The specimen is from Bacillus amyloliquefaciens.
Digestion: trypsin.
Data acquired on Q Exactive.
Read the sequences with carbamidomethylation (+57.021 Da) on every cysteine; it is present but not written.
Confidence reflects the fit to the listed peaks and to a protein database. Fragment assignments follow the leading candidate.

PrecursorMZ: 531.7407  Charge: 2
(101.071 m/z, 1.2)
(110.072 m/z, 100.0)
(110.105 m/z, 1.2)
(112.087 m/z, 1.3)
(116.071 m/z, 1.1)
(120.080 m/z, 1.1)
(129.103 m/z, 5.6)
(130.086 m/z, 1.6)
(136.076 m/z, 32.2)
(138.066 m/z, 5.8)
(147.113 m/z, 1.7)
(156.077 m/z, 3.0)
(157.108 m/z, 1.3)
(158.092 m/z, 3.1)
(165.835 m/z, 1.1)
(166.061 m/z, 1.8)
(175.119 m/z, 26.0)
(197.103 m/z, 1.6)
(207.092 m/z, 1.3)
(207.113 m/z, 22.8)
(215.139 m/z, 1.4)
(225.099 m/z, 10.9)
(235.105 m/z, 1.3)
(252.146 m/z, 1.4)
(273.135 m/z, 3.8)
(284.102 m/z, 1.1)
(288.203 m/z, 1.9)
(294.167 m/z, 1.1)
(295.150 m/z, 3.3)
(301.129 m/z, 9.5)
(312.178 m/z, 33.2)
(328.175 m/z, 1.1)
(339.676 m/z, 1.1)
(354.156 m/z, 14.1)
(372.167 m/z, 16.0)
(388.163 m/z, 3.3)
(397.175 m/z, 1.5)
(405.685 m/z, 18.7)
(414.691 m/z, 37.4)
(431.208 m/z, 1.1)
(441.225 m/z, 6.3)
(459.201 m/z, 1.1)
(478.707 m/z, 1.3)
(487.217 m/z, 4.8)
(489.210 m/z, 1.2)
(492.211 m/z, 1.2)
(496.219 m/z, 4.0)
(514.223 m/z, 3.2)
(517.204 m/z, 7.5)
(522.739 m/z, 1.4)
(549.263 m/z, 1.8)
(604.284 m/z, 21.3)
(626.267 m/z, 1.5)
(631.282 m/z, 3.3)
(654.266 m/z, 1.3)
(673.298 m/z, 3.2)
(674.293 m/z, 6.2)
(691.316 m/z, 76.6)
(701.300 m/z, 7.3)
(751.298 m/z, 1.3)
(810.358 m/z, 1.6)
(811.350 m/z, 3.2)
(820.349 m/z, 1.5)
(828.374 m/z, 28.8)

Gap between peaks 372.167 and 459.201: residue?
Taking the difference yields 87.034, in agreement with serine (S), residue mass 87.032.

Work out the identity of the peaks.
175.12,y1+
312.18,y2+
441.23,y3+
604.28,y4+
691.32,y5+
828.37,y6+
414.69,y6++
496.22,y7++
235.11,b2+
372.17,b3+
459.20,b4+
751.30,b6+
157.11,y1-H2O+
158.09,y1-NH3+
294.17,y2-H2O+
295.15,y2-NH3+
674.29,y5-NH3+
810.36,y6-H2O+
811.35,y6-NH3+
405.69,y6-H2O++
487.22,y7-H2O++
354.16,b3-H2O+
207.11,a2+
522.74,precursor-H2O++
197.10,HS-CO internal
225.10,HS internal
273.14,YH-CO internal
301.13,YH internal
388.16,YHS internal
517.20,HSYE internal
110.07,imm. H
112.09,imm. R-NH3
136.08,imm. Y

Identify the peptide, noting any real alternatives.
AYHSYEHR
Confidence: high, 99%
Not ruled out: none close

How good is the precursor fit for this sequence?
The theoretical m/z is 531.7412, which gives an error of -1.0 ppm.

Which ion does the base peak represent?
The signal at m/z 110.072 corresponds to imm. H, namely the immonium ion of histidine.

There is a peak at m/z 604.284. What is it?
The peak at m/z 604.284 comes from y4+, that is, the last 4 residues (YEHR), charge 1+.